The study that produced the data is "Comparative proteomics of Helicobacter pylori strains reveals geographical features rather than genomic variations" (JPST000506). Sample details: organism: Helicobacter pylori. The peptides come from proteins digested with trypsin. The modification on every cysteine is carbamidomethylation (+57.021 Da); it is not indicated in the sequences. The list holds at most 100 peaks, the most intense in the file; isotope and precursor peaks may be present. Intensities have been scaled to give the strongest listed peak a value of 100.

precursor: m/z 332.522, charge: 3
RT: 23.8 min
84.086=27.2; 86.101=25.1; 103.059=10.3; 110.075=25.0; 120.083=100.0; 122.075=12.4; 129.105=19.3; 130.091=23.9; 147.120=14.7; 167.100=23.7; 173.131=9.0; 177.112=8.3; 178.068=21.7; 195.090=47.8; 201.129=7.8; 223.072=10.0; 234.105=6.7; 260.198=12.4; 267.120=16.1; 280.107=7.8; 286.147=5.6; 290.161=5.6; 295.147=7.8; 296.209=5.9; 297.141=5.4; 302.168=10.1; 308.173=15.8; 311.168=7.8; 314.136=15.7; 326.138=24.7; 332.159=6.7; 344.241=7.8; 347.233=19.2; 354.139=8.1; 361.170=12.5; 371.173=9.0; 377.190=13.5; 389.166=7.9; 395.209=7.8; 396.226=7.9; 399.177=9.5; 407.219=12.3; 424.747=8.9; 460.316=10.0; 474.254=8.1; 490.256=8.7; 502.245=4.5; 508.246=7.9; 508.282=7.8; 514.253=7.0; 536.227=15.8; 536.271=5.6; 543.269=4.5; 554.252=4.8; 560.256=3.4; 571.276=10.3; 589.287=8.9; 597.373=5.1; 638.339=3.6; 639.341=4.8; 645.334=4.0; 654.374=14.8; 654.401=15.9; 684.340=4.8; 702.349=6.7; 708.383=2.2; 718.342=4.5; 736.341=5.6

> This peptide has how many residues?
Residue count: 9.

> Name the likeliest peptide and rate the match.
FGHGHLSLK, 0.99

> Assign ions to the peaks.
260.198 -> y(2); 347.233 -> y(3); 460.316 -> y(4); 597.373 -> y(5); 654.401 -> y(6); 396.226 -> y(7)++; 424.747 -> y(8)++; 399.177 -> b(4); 536.227 -> b(5); 736.341 -> b(7); 718.342 -> b(7)-H2O; 508.246 -> a(5); 308.173 -> int GHL; 389.166 -> int GHGH; 120.083 -> immonium F

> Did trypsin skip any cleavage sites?
Zero missed sites.

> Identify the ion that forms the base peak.
m/z 120.083 is assigned as immonium F, that is, the immonium ion of phenylalanine.

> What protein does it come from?
Sialidase (A0A2Z2PB98, Helicobacter pylori), residues 279 to 287 (shared; other genes: 25).

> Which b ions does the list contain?
b4, b5 and b7.